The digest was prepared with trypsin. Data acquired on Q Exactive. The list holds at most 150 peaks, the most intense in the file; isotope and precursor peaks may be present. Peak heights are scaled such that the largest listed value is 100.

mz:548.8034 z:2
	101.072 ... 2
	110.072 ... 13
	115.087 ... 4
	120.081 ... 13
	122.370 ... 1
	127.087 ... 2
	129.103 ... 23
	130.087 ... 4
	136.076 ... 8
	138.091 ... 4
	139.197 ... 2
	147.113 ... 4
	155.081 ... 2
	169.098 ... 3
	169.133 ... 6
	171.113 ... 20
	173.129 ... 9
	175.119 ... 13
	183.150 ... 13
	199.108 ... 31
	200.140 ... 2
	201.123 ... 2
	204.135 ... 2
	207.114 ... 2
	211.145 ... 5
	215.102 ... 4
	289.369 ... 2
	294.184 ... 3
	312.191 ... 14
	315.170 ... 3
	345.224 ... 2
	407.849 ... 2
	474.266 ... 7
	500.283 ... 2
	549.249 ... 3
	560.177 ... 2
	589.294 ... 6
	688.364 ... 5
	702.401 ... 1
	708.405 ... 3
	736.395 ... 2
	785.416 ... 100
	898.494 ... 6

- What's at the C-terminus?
  Arginine (R).

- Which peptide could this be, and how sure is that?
  TPIPVDEAVR
Conf.: almost certain
Also possible: none in contention

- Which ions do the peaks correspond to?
  171.113 is a2, 175.119 is y1, 183.150 is internal PI-CO, 199.108 is b2, 211.145 is internal PI, 215.102 is internal VD, 294.184 is b3-H2O, 312.191 is b3, 345.224 is y3, 474.266 is y4, 589.294 is y5, 688.364 is y6, 785.416 is y7, 898.494 is y8

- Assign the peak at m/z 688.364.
  m/z 688.364 = y6; the last 6 residues (VDEAVR), charge 1+.

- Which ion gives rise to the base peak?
  It is y7 at m/z 785.416: the last 7 residues (PVDEAVR), charge 1+.